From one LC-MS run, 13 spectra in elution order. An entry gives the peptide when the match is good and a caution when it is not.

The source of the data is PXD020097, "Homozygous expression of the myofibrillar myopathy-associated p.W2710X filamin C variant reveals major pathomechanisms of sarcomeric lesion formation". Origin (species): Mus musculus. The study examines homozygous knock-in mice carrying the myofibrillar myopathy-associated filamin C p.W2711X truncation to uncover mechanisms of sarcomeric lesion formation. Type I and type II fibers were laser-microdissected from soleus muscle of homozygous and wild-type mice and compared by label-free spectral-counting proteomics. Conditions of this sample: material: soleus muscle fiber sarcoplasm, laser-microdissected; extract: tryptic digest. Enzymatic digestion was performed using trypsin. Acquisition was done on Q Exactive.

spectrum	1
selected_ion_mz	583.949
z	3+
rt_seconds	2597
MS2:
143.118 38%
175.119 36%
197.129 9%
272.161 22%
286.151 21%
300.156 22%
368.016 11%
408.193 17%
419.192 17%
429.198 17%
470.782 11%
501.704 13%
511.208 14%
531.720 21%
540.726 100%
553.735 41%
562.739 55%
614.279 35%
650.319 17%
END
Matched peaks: a1 (143.118); b6 (614.279); b2 (300.156); a2 (272.161); y3 (408.193); y5 (650.319); b3 (429.198)
Peptide call: (cam)-LEEAGGATSVQIEM(ox)NK
Confidence: 40%

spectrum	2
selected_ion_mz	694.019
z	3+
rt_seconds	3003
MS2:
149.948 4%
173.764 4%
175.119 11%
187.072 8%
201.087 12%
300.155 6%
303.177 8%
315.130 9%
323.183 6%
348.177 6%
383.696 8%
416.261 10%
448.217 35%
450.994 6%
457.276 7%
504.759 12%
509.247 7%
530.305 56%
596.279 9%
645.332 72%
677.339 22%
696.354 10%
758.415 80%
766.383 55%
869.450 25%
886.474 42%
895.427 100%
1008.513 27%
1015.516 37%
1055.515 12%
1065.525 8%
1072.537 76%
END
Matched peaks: b8 (895.427); y6 (758.415); y9 (1072.537); y5 (645.332); y4 (530.305); b7 (766.383); y7 (886.474); y8 (1015.516); b8^2+ (448.217); b9 (1008.513); y7-NH3 (869.450); b6-H2O (677.339); internal AE (201.087); b9^2+ (504.759); y9-NH3 (1055.515); y1 (175.119); y3 (416.261); b5 (596.279); internal GEQ (315.130); b7^2+ (383.696); b10 (1065.525); internal AD (187.072); y2 (303.177); b4 (509.247); b6^2+ (348.177); b2 (323.183); internal VAE (300.155)
Peptide call: (cam)-KHADSVAELGEQIDNLQR
Confidence: 75%

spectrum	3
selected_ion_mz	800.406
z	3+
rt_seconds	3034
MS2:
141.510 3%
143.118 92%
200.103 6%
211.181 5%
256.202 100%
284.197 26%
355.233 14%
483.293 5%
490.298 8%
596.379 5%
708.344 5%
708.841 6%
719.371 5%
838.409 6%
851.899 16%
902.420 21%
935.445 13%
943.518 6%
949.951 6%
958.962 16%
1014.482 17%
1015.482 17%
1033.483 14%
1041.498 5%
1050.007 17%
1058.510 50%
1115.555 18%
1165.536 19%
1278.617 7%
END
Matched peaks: a2 (256.202); a1 (143.118); y19^2+ (1058.510); b2 (284.197); y16^2+ (902.420); y10 (1165.536); y18-NH3^2+ (1014.482); y19-NH3^2+ (1050.007); y17^2+ (958.962); y15^2+ (851.899); b3 (355.233); y8 (935.445); y4 (490.298); y11 (1278.617); internal AQ (200.103); y17-H2O^2+ (949.951); y12^2+ isotope (708.841); y12^2+ (708.344); y6 (719.371); b4 (483.293); b5 (596.379)
Peptide call: (cam)-ILAQITGTEHLTESENDNTKK
Confidence: 70%

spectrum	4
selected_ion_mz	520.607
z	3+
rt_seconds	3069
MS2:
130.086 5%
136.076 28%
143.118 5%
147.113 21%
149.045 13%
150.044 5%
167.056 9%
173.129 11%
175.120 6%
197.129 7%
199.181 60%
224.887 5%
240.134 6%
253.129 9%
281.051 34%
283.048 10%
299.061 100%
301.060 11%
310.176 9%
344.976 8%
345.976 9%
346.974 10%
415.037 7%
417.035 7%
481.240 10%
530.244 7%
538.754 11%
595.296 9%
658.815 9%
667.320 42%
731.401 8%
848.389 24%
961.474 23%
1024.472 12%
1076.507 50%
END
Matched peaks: a2 (199.181); y8 (1076.507); y11^2+ (667.320); imm. Y (136.076); y6 (848.389); y7 (961.474); y1 (147.113); y8^2+ (538.754); y7^2+ (481.240); y9^2+ (595.296); y2 (310.176); y11-NH3^2+ (658.815); y8-NH3^2+ (530.244); y1-NH3 (130.086)
Peptide call: LLGSIDIDH(cam)TQYK
Confidence: 65%
Alternatives: LLGSIDID(cam)HTQYK (prob. 10%)
The site of the modification is ambiguous.

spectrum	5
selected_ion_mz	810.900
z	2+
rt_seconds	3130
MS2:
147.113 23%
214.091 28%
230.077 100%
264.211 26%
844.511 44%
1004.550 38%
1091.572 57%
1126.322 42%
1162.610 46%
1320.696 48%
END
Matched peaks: b2 (230.077); y9 (1091.572); y12 (1320.696); y10 (1162.610); y7 (844.511); y8 (1004.550); y1 (147.113)
Peptide call: NDAGTASC(cam)SIELK(fo)VK
Confidence: 75%
Alternatives: NDAGTASC(cam)SIELKVK(fo) (prob. 10%); NDAGTASC(cam)S(fo)IELKVK (prob. 5%)
The site of the modification is ambiguous.

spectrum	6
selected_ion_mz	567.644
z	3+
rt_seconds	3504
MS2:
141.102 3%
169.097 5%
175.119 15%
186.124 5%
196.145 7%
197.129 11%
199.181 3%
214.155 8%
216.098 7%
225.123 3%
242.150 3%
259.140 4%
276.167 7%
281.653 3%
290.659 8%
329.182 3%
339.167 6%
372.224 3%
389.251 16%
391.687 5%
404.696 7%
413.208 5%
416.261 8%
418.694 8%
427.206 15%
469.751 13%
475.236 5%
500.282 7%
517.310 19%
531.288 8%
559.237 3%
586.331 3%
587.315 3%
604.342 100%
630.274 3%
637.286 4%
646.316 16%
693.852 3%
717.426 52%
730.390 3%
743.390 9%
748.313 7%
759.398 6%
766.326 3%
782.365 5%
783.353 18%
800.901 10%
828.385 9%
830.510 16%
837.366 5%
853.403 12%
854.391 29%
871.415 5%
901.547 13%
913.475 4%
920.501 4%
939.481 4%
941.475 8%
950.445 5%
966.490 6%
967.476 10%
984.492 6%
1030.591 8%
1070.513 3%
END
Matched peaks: y5 (604.342); y6 (717.426); b7-NH3 (854.391); y4 (517.310); b6-NH3 (783.353); y7 (830.510); y3 (389.251); b7-H2O^2+ (427.206); y1 (175.119); y8 (901.547); b7-H2O (853.403); b8-NH3 (967.476); y9 (1030.591); a2 (214.155); y4-NH3 (500.282); internal SQ (216.098); y2 (276.167); b8 (984.492); b8-H2O (966.490); b3-H2O (339.167); b7 (871.415); b6-H2O (782.365); b6-H2O^2+ (391.687); y3-H2O^2+ (186.124); y2-NH3 (259.140); y5-NH3 (587.315); y12^2+ (730.390); b2 (242.150); y3-NH3 (372.224); a3 (329.182); b2-NH3 (225.123); internal DEK(cam)E (559.237); y5-H2O (586.331)
Peptide call: QLDEK(cam)EALISQLTR
Confidence: 35%
Alternatives: QLDE(cam)KEALISQLTR (prob. 30%)
The site of the modification is ambiguous.

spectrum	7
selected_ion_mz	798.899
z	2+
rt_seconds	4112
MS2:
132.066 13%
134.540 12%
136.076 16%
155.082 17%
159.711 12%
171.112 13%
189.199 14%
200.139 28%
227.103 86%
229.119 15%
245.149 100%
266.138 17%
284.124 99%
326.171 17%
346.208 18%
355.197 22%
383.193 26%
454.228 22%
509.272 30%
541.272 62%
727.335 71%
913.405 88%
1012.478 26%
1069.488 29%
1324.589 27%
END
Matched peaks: internal GPE (284.124); b9 (913.405); b7 (727.335); b5 (541.272); b11 (1069.488); a2 (200.139); b10 (1012.478); internal EVGP (383.193); internal PEV (326.171)
Peptide call: (cam)-VAQGQGEGEVGPEVAL
Confidence: 35%

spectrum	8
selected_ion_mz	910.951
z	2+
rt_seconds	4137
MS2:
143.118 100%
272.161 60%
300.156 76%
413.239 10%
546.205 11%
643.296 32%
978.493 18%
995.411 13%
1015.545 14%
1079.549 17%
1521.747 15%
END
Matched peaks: a1 (143.118); b2 (300.156); a2 (272.161); b5 (643.296); y8 (978.493); y9 (1079.549); y13 (1521.747); y9-CH4SO (1015.545); b3 (413.239)
Peptide call: (cam)-LELDDVTSNM(ox)EQIIK
Confidence: 35%

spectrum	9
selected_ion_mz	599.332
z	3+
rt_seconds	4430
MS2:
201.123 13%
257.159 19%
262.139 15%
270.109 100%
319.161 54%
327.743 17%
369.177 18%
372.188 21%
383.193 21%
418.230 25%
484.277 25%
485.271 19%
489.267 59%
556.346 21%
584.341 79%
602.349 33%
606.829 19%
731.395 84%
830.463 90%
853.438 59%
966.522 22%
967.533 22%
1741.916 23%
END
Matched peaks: internal PGD (270.109); y8 (830.463); y7 (731.395); b5 (584.341); b8 (853.438); y5 (489.267); y3 (319.161); y6 (602.349); y4 (418.230); b9 isotope (967.533); b9 (966.522); internal PGDI (383.193); a5 (556.346); b3 (372.188); b2 (257.159); y12^2+ (606.829); b4 (485.271); internal VPGD (369.177); y2 (262.139)
Peptide call: (cam)-AKDIVPGDIVEIAVGDK
Confidence: 60%
Alternatives: AK(cam)DIVPGDIVEIAVGDK (prob. 10%)
The site of the modification is ambiguous.

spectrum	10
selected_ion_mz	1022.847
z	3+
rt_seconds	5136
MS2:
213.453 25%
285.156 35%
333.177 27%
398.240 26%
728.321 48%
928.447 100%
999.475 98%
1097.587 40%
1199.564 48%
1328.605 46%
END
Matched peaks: y8 (928.447); y9 (999.475); y11 (1199.564); y6 (728.321); y12 (1328.605); b9 (1097.587); b2 (285.156); y3 (333.177); b3 (398.240)
Peptide call: (fo)-KQLEAEKLELQSALEEAEASLEHEEGK
Confidence: 25%
Alternatives: K(fo)QLEAEKLELQSALEEAEASLEHEEGK (prob. 10%)
The site of the modification is ambiguous.

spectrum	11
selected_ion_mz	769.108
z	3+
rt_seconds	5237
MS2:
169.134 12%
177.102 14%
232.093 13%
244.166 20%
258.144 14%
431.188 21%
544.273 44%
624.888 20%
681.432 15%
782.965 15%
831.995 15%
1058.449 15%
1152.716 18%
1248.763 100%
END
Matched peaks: y11 (1248.763); b5 (544.273); b4 (431.188); y11^2+ (624.888); y2 (244.166); y15^2+ (831.995); y12^2+ (681.432); b2 (232.093)
Peptide call: (cam)-SSAQLVVSDIPVVLTRPLEPK
Confidence: 40%

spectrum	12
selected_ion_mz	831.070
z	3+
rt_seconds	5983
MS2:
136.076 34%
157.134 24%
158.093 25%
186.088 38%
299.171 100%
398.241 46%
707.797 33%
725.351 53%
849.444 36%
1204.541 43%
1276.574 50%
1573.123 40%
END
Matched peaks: b3 (299.171); y6 (725.351); b4 (398.241); y10 (1204.541); b2 (186.088); imm. Y (136.076); a2 (158.093)
Peptide call: (cam)-GALVLGYEGWLAGYQMNFETSK
Confidence: 40%

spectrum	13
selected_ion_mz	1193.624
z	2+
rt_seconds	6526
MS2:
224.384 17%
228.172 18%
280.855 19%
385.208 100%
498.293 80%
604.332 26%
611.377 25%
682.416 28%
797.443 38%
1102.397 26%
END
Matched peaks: b3 (385.208); b4 (498.293); b7 (797.443); b6 (682.416); y5 (604.332); b5 (611.377); a2 (228.172)
Peptide call: (cam)-VVELLADIVQNSSLEDSQIEK
Confidence: 40%